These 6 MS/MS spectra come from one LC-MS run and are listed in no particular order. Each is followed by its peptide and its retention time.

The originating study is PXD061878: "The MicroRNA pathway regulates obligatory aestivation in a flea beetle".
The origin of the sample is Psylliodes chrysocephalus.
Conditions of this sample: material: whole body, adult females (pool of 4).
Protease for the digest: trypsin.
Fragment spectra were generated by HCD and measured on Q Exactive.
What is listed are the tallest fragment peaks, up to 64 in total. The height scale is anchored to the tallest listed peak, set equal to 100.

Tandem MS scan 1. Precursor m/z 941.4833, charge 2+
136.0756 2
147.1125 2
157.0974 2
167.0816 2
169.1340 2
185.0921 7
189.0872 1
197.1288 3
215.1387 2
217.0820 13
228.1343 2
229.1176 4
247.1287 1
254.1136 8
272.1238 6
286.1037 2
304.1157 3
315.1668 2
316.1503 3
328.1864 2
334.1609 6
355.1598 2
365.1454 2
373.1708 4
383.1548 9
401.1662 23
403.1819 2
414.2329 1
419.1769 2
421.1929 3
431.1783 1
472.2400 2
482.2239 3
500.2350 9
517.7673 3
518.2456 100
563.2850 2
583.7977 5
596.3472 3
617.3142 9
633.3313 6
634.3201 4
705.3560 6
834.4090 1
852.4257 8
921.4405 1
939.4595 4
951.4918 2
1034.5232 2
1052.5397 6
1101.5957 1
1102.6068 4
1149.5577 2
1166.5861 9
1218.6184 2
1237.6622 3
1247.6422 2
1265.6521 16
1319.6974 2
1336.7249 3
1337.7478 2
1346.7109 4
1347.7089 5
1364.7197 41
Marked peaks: 157.0974 -> int. PS-CO; 167.0816 -> int. PS-H2O; 169.1340 -> int. VP-CO; 185.0921 -> int. PS; 189.0872 -> int. SE-CO; 197.1288 -> int. VP; 217.0820 -> int. SE; 228.1343 -> int. LN; 229.1176 -> y2-H2O+; 247.1287 -> y2+; 254.1136 -> int. PSS-H2O; 272.1238 -> int. PSS; 286.1037 -> int. SSE-H2O; 304.1157 -> int. SSE; 315.1668 -> b3+; 316.1503 -> y3-H2O+; 334.1609 -> y3+; 401.1662 -> int. PSSE; 403.1819 -> y4-H2O+; 414.2329 -> int. SLNV; 421.1929 -> y4+; 500.2350 -> y5-H2O+; 517.7673 -> b10-H2O++; 518.2456 -> y5+; 563.2850 -> b5+; 583.7977 -> b11++; 617.3142 -> y6+; 633.3313 -> b12++; 634.3201 -> b6+; 705.3560 -> b7+; 834.4090 -> b8-H2O+; 852.4257 -> b8+; 921.4405 -> b9-H2O+; 939.4595 -> b9+; 1034.5232 -> b10-H2O+; 1052.5397 -> b10+; 1149.5577 -> b11-NH3+; 1166.5861 -> b11+; 1237.6622 -> a12+; 1247.6422 -> b12-H2O+; 1265.6521 -> b12+; 1336.7249 -> a13+; 1346.7109 -> b13-H2O+; 1347.7089 -> b13-H2O+ isotope; 1364.7197 -> b13+
Best match: KGETFAAFSLNVVPSSEV (firm, 99%)
Elution time: 69.5 minutes

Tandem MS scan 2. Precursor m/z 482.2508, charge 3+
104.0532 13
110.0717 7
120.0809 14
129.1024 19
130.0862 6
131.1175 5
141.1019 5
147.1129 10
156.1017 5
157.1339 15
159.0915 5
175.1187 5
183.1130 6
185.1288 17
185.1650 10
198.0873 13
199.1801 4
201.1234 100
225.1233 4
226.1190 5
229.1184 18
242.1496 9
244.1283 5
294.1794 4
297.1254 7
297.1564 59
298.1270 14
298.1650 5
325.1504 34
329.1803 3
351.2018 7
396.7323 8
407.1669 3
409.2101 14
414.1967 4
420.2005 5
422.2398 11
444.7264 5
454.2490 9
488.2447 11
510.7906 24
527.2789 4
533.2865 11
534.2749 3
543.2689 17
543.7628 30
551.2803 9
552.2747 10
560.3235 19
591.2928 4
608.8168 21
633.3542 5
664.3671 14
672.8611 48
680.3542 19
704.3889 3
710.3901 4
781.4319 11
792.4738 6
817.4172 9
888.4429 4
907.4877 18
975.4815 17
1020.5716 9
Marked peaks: 104.0532 -> Imm-M; 110.0717 -> Imm-H; 120.0809 -> Imm-F; 175.1187 -> y1+; 201.1234 -> a2+; 229.1184 -> b2+; 242.1496 -> int. IQ; 329.1803 -> int. IQS; 409.2101 -> y6++; 420.2005 -> y3+; 444.7264 -> y7++; 488.2447 -> y8++; 533.2865 -> y4+; 543.2689 -> y9-H2O++; 543.7628 -> y9-NH3++; 552.2747 -> y9++; 608.8168 -> y10++; 680.3542 -> y5+; 817.4172 -> y6+; 888.4429 -> y7+; 975.4815 -> y8+
Best match: DIIQSAHFLNMR (firm, 99%)
Elution time: 47.9 minutes

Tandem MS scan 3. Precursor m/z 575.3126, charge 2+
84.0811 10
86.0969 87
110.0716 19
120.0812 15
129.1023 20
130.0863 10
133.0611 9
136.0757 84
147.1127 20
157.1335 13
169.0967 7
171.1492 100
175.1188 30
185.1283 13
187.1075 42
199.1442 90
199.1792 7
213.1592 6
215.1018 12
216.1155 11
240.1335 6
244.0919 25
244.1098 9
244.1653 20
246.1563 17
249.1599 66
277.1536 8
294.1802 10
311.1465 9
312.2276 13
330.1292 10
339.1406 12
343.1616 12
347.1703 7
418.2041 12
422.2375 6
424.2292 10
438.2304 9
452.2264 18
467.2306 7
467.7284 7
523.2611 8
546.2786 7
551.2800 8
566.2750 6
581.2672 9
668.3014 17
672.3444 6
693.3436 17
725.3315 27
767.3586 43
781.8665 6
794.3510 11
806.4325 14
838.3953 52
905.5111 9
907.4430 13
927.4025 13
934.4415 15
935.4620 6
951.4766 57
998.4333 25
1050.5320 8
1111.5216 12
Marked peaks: 84.0811 -> Imm-K-NH3; 86.0969 -> Imm-L/I; 120.0812 -> Imm-F; 129.1023 -> y1-H2O+; 130.0863 -> y1-NH3+; 147.1127 -> y1+; 157.1335 -> int. IA-CO; 171.1492 -> a2+; 185.1283 -> int. IA; 199.1442 -> b2+; 213.1592 -> int. VI; 277.1536 -> y2-NH3+; 294.1802 -> y2+; 312.2276 -> b3+; 422.2375 -> y3+; 467.2306 -> y8-H2O++; 467.7284 -> y8-NH3++; 551.2800 -> y4+; 767.3586 -> y6+; 838.3953 -> y7+; 934.4415 -> y8-NH3+; 951.4766 -> y8+; 1050.5320 -> y9+
Best match: VVIASEEQFK (firm, 99%)
Probable co-eluting peptide: YIGSGHLAC[+57.0215]VSYAGDR, 3+, precursor 575.94. Ions: 175.1188 -> y1+; 418.2041 -> y4+; 581.2672 -> y5+; 668.3014 -> y6+; 927.4025 -> y8+; 998.4333 -> y9+; 1111.5216 -> y10+
Elution time: 27.3 minutes

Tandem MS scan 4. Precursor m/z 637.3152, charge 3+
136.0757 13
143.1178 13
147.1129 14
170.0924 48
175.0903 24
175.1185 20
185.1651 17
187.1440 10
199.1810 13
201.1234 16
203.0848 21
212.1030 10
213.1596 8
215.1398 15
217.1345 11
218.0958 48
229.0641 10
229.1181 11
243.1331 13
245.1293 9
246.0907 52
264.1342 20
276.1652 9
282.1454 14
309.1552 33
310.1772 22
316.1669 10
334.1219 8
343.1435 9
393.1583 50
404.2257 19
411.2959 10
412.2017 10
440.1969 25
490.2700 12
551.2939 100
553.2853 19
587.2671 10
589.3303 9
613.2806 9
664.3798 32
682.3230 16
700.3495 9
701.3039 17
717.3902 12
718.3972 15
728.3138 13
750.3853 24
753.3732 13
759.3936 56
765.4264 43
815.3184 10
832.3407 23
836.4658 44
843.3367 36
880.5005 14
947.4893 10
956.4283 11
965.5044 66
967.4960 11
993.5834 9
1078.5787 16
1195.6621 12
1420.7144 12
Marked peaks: 175.1185 -> y1+; 187.1440 -> int. TI-CO; 212.1030 -> int. PN; 215.1398 -> int. TI; 217.1345 -> int. FP-CO; 218.0958 -> a2+; 229.0641 -> b2-NH3+; 243.1331 -> int. IE; 245.1293 -> int. FP; 246.0907 -> b2+; 276.1652 -> y2+; 309.1552 -> int. PPN; 343.1435 -> int. PNM; 393.1583 -> b3+; 404.2257 -> y3+; 440.1969 -> int. PPNM; 551.2939 -> y4+; 587.2671 -> b5+; 664.3798 -> y5+; 682.3230 -> int. PPNMIE; 701.3039 -> b6+; 750.3853 -> y13-H2O++; 759.3936 -> y13++; 765.4264 -> y6+; 815.3184 -> b7-NH3+; 832.3407 -> b7+; 836.4658 -> y7+; 947.4893 -> y8-H2O+; 965.5044 -> y8+; 1078.5787 -> y9+; 1420.7144 -> y12+
Best match: NMFPPNMIEATIFQTR (firm, 99%)
Elution time: 77.1 minutes

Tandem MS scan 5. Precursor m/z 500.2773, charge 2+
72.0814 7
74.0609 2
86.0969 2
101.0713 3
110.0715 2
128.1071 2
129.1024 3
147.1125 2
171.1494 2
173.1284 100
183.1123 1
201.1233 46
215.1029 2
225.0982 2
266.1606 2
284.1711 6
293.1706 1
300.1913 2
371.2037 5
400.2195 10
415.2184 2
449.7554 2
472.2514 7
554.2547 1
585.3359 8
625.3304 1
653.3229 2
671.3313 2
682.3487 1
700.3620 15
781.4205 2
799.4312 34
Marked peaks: 72.0814 -> Imm-V; 74.0609 -> a1+; 86.0969 -> Imm-L/I; 110.0715 -> Imm-H; 129.1024 -> y1-H2O+; 147.1125 -> y1+; 173.1284 -> a2+; 183.1123 -> b2-H2O+; 201.1233 -> b2+; 215.1029 -> int. VD; 225.0982 -> int. SH; 266.1606 -> y2-H2O+; 284.1711 -> y2+; 293.1706 -> y5++; 300.1913 -> b3+; 371.2037 -> y3+; 400.2195 -> y7++; 415.2184 -> b4+; 449.7554 -> y8++; 472.2514 -> y4+; 585.3359 -> y5+; 682.3487 -> y6-H2O+; 700.3620 -> y6+; 781.4205 -> y7-H2O+; 799.4312 -> y7+
Best match: TVVDITSHK (firm, 99%)
Elution time: 16.8 minutes

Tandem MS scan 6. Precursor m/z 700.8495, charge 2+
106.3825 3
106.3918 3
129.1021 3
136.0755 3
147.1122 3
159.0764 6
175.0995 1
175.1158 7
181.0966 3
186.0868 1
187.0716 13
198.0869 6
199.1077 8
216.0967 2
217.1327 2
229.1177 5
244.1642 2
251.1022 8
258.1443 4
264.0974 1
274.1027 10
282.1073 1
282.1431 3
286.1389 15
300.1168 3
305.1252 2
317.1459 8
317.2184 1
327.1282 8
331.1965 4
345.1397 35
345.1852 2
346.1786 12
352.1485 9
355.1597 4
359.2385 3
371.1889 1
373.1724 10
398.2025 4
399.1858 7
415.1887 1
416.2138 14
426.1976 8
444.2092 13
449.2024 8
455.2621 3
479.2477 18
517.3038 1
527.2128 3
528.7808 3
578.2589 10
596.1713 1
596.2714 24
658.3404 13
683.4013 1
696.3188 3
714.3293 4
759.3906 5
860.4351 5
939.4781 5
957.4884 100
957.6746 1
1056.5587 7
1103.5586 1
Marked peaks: 129.1021 -> y1-H2O+; 147.1122 -> y1+; 159.0764 -> b2+; 181.0966 -> int. PT-H2O; 187.0716 -> int. GE; 198.0869 -> b3-H2O+; 199.1077 -> int. PT; 216.0967 -> b3+; 229.1177 -> int. EV; 244.1642 -> y2+; 274.1027 -> int. SGE; 286.1389 -> int. GEV; 317.1459 -> a4+; 327.1282 -> b4-H2O+; 331.1965 -> y3+; 345.1397 -> b4+; 371.1889 -> y7-H2O++; 373.1724 -> int. SGEV; 416.2138 -> a5+; 426.1976 -> b5-H2O+; 444.2092 -> b5+; 479.2477 -> y9++; 528.7808 -> y10++; 658.3404 -> y6+; 759.3906 -> y7+; 860.4351 -> y8+; 939.4781 -> y9-H2O+; 957.4884 -> y9+; 1056.5587 -> y10+
Best match: ASGEVPTTPTESPK (firm, 99%)
Elution time: 18.5 minutes